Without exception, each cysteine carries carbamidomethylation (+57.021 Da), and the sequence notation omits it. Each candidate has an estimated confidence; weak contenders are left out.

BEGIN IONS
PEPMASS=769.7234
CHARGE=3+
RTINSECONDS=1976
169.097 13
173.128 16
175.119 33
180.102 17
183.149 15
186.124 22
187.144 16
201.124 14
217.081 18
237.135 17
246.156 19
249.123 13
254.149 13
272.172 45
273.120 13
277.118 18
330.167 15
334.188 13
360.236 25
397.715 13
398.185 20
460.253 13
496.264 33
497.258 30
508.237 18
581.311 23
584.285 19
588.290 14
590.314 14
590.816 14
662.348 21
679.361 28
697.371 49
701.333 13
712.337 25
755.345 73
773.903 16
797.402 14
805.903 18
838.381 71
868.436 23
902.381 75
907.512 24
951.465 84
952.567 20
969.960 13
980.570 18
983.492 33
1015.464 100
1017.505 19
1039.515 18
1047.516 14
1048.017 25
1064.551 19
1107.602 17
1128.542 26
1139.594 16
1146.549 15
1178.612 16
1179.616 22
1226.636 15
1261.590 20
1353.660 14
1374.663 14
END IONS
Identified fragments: 173.128: SL-CO internal, 175.119: y_1, 201.124: SL internal, 237.135: HV internal, 272.172: y_2, 273.120: GNT internal, 334.188: b_3-CH4SO, 397.715: b_7(2+), 398.185: b_3, 496.264: y_4, 497.258: b_4, 508.237: y_9(2+), 581.311: b_11-H2O(2+), 584.285: b_5, 590.314: b_11(2+), 590.816: b_11(2+) isotope, 679.361: b_6-H2O, 697.371: b_6, 755.345: y_7, 773.903: y_15-CH4SO(2+), 805.903: y_15(2+), 838.381: y_8-CH4SO, 902.381: y_8, 907.512: b_8, 951.465: y_9-CH4SO, 1015.464: y_9, 1064.551: y_10-CH4SO, 1128.542: y_10, 1179.616: b_11
Candidate: IM(ox)HVSLPIGNTILM(ox)GSDSHPR (prob. 0.99)
Modified residues: oxidation on M2 and oxidation on M14
Elemental formula: C98H163N29O31S2
Theoretical neutral mass: 2306.1511 Da
Explained intensity: 60%
Cleavages seen: 13 of 20
Protein match: 3-demethylubiquinone-9 3-methyltransferase (Fjoh_1711, A5FJ79)
Residues: 54-74
Species: Flavobacterium johnsoniae
Residues whose order the peaks leave open: I1-H3, G9-T11, G15-D17, S18-H19

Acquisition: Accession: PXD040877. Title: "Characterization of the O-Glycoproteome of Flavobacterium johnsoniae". The sample material stems from Flavobacterium johnsoniae UW101. The digestion used trypsin. Data acquired on Orbitrap Fusion Lumos.